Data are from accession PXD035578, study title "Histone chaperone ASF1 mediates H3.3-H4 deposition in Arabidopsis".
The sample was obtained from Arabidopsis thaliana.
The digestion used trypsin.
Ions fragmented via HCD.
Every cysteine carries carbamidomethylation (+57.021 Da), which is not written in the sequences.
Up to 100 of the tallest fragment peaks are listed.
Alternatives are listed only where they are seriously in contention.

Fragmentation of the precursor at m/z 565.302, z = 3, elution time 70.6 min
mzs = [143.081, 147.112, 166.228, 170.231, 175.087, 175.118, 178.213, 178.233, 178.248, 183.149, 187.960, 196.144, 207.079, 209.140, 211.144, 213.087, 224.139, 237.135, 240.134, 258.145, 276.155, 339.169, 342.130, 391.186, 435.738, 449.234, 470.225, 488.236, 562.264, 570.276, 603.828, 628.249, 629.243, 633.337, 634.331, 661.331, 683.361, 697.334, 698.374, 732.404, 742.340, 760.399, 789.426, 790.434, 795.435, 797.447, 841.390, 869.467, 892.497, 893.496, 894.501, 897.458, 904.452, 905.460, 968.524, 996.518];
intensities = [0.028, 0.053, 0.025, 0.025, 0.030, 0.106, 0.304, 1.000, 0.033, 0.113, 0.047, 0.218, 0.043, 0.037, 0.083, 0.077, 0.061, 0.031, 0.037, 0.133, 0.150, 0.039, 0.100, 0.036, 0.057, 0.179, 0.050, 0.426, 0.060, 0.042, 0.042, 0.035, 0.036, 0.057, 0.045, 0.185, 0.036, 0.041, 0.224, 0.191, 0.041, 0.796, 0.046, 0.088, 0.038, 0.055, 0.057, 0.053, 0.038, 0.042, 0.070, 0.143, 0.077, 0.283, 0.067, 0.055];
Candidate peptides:
1) EREFVVHVPLPDEK	very strong
Mods: none
Molecular formula: C77H120N20O23
Share of listed intensity explained: 51%
Backbone bonds with an ion: 9 of 13
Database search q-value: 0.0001
Precursor neutral mass: 1692.884 Da
Fragment matches:
147.11	y1 +K
276.16	y2 +E
391.19	y3 +D
488.24	y4 +P
698.37	y6 +PL
797.45	y7 +V
562.26	b4
661.33	b5 +V
760.40	b6 +V
897.46	b7 +H
449.23	b7 2+
996.52	b8 +V
603.83	b10 2+ +PL
258.15	y2-H2O
470.23	y4-H2O
633.34	a5
732.40	a6
869.47	a7
183.15	int. PL-CO
209.14	int. VH-CO
211.14	int. PL
213.09	int. PD
237.14	int. VH
342.13	int. PDE